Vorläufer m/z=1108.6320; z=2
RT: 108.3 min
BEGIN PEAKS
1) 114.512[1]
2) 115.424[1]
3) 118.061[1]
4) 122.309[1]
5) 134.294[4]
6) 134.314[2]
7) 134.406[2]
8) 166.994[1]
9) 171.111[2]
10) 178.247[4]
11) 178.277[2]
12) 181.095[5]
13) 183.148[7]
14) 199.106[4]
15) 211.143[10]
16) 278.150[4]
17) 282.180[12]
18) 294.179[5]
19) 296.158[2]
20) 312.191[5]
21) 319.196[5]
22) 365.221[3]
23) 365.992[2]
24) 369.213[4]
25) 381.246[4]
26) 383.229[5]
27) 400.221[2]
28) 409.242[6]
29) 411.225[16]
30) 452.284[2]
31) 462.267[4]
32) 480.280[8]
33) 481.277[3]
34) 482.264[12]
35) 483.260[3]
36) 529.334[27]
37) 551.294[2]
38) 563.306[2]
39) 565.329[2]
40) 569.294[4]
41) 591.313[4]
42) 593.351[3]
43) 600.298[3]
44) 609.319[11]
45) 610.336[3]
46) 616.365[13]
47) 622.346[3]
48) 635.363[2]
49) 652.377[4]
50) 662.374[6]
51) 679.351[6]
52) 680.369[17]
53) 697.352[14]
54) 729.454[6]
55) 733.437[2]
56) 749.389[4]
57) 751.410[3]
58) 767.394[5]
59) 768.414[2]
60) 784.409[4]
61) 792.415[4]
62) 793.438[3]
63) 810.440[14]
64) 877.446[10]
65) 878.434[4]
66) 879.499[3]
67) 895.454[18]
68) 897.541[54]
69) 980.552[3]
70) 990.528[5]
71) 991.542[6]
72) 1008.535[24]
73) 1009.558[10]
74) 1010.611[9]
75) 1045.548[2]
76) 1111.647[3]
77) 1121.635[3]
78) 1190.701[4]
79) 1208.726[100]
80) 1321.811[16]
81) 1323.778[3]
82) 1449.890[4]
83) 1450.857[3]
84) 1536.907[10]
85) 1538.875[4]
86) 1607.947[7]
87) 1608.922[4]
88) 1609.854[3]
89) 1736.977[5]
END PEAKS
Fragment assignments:
319.196: y3
529.334: y5
616.365: y6
729.454: y7
897.541: y9
1010.611: y10
1208.726: y12
1321.811: y13
1449.890: y14
1536.907: y15
1607.947: y16
1736.977: y17
199.106: b2
296.158: b3
409.242: b4
480.280: b5
609.319: b6
680.369: b7
767.394: b8
895.454: b9
1008.535: b10
1190.701: y12-H2O
181.095: b2-H2O
278.150: b3-H2O
462.267: b5-H2O
591.313: b6-H2O
749.389: b8-H2O
877.446: b9-H2O
878.434: b9-NH3
990.528: b10-H2O
171.111: a2
452.284: a5
183.148: internal-PL-CO
211.143: internal-PL
282.180: internal-PLA
294.179: internal-TPL-H2O
312.191: internal-TPL
369.213: internal-PALS
383.229: internal-TPLA
400.221: internal-ASQI
411.225: internal-PLAE
569.294: internal-PLAEAS
Best hit: PTPLAEASQIPTIPALSPLTAK (confidence 0.99)
Formula: C101H170N24O31
Precursor error: +1.4 ppm
Explained intensity: 73%
Measured neutral mass: 2215.249 Da
Specificity: one end was not made by the enzyme

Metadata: Sample conditions: organism: Saccharomyces cerevisiae. enzyme=trypsin. Precursor fragmentation: HCD.